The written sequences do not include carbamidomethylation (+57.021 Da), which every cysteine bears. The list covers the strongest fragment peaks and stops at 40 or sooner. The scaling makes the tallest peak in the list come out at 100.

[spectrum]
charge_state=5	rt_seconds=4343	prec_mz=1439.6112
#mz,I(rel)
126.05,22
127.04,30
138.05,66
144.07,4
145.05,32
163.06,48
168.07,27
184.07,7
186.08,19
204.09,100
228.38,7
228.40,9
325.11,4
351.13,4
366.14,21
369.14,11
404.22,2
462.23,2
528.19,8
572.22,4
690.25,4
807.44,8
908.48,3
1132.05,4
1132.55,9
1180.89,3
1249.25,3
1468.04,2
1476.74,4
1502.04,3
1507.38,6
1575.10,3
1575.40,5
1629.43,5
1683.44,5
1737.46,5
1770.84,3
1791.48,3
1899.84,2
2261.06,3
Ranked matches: unidentified
Neutral mass: 7193.020 Da

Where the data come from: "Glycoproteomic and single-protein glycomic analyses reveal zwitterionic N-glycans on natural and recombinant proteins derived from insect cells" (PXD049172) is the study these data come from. The study's record names Spodoptera frugiperda and Trichoplusia ni. The peptides result from digestion with trypsin. Which instrument? Orbitrap Exploris 480.